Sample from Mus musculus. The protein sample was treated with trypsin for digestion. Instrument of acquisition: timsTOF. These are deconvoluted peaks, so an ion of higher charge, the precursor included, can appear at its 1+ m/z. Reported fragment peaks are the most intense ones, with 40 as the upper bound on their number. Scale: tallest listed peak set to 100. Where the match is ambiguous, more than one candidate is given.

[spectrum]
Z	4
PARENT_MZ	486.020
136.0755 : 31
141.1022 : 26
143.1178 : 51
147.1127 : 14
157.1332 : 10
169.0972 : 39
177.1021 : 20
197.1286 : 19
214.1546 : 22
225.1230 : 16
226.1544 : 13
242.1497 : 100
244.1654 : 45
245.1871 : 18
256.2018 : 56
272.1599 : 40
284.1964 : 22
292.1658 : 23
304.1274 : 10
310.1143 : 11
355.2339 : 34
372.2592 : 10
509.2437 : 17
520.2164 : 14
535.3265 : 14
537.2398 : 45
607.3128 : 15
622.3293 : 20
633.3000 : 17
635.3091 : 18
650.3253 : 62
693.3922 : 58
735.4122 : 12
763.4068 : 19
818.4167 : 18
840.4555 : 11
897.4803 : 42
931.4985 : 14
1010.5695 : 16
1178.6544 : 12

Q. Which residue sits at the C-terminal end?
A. Lysine, K.

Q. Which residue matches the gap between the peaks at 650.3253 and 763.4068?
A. Delta = 113.0815; match: leucine or isoleucine (L/I) (residue mass 113.0841).

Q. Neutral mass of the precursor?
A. Result 1940.051 Da; calc: (m/z − 1.00728) × 4.

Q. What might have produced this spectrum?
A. LNDGHLIPALGFGTYKPK
Probability correct: 0.99

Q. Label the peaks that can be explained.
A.
136.0755  imm(Y)
141.1022  internal-PA-CO
147.1127  y1
169.0972  internal-PA
226.1544  y2-H2O
242.1497  internal-ALG
244.1654  y2
292.1658  internal-YK
310.1143  internal-DGH
355.2339  y3-NH3
372.2592  y3
509.2437  a5
520.2164  b5-NH3
535.3265  y4
537.2398  b5
622.3293  a6
633.3000  b6-NH3
650.3253  b6
693.3922  y6
735.4122  a7
763.4068  b7
840.4555  y7
897.4803  y8
931.4985  b9
1010.5695  y9
1178.6544  y11

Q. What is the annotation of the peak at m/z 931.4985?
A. m/z 931.4985 is identified as b9, representing the first 9 residues (LNDGHLIPA), charge 1+.

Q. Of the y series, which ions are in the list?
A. y1, y2, y3, y4, y6, y7, y8, y9 and y11.

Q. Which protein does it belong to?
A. Aldo-keto reductase family 1 member C13 (Akr1c13, Q8VC28), residues 10 to 27 (not unique: other genes encoding it, 1).

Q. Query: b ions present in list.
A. b5, b6, b7 and b9.